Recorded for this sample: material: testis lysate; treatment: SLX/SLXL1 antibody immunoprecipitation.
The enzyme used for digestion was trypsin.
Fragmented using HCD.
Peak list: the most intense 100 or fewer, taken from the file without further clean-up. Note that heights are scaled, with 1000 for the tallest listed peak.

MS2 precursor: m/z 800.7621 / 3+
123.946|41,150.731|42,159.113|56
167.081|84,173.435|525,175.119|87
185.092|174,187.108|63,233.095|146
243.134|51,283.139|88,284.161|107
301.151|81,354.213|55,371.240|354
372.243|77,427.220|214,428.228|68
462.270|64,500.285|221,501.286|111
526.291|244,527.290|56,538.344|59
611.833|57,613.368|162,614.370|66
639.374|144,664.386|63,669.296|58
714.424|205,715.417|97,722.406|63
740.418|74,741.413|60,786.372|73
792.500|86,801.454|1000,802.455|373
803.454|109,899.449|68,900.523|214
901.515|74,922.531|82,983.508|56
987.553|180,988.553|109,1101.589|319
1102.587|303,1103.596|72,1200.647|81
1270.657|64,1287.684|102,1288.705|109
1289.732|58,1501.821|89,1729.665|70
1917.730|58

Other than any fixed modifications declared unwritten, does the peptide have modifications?
The answer is no.

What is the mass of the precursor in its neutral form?
Using (m/z − 1.00728) × 3, the mass is 2399.264 Da.

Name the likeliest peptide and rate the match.
EMPSLEVITLSVNSVSTLEPVR
Probability: 0.99

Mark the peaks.
* 175.12 = y1 +R
* 371.24 = y3 +PV
* 500.29 = y4 +E
* 613.37 = y5 +L
* 714.42 = y6 +T
* 900.52 = y8 +VS
* 987.55 = y9 +S
* 1101.59 = y10 +N
* 1200.65 = y11 +V
* 1287.68 = y12 +S
* 1501.82 = y14 +TL
* 786.37 = b7
* 899.45 = b8 +I
* 354.21 = y3-17
* 1270.66 = y12-17
* 669.30 = b6-18
* 233.10 = a2
* 159.11 = internal SV-28
* 167.08 = internal PS-18
* 185.09 = internal PS
* 187.11 = internal SV
* 243.13 = internal LE
* 283.14 = internal SVN-18
* 301.15 = internal SVN
* 427.22 = internal PSLE
* 526.29 = internal PSLEV
* 639.37 = internal PSLEVI
* 372.24 = y3 13C
* 428.23 = internal PSLE 13C
* 501.29 = y4 13C
* 527.29 = internal PSLEV 13C
* 614.37 = y5 13C
* 988.55 = y9 13C
* 1102.59 = y10 13C
* 1103.60 = y10 13C2

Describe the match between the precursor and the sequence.
The calculated value is m/z 800.7612, and the resulting error is +1.1 ppm.

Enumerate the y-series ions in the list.
y1, y3, y4, y5, y6, y8, y9, y10, y11, y12 and y14.